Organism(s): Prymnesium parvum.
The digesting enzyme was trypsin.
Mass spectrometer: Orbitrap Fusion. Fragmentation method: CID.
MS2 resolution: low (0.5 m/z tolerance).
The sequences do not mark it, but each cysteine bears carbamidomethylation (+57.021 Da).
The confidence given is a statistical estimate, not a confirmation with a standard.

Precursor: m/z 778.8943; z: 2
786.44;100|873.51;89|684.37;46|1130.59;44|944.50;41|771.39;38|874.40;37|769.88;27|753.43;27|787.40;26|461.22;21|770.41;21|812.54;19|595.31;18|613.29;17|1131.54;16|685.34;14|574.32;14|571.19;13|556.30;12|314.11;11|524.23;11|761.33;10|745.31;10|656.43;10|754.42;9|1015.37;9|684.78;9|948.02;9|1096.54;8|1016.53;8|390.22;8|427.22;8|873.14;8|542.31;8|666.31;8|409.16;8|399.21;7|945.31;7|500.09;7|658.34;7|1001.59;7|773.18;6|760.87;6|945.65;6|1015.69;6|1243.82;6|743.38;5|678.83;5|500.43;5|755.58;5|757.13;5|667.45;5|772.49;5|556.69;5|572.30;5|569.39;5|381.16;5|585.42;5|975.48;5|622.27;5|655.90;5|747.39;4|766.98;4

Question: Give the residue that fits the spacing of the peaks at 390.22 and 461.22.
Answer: The spacing comes out at 71.00. That corresponds to alanine (A), residue mass 71.04.

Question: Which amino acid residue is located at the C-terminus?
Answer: Arginine (R).

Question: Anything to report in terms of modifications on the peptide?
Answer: Nope.

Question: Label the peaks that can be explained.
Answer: 390.22: y3 +NTR; 461.22: y4 +A; 574.32: y5 +I; 786.44: y7 +PD; 873.51: y8 +S; 944.50: y9 +A; 1130.59: y11 +DA; 622.27: y12^2 +I; 678.83: y13^2 +L; 314.11: b3 +EAL; 427.22: b4 +I; 542.31: b5 +D; 613.29: b6 +A; 684.37: b7 +A; 771.39: b8 +S; 1096.54: b11 +PDI; 556.30: y5-H2O; 409.16: b4-H2O; 524.23: b5-H2O; 595.31: b6-H2O; 666.31: b7-H2O; 753.43: b8-H2O; 399.21: a4; 585.42: a6; 743.38: a8; 769.88: parent-H2O^2; 754.42: b8-H2O isotope; 772.49: b8 isotope; 787.40: y7 isotope; 874.40: y8 isotope; 945.31: y9 isotope; 1131.54: y11 isotope

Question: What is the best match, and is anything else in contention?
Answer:
1. EALIDAASPDIANTR - 0.99

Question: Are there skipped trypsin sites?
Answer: No missed cleavages.

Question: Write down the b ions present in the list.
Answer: b3, b4, b5, b6, b7, b8 and b11.

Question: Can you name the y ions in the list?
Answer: y3, y4, y5, y7, y8, y9, y11, y12 and y13.

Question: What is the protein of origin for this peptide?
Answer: Uncharacterized protein (AB1Y20_012737, A0AB34ILH2), residues 2145 to 2159.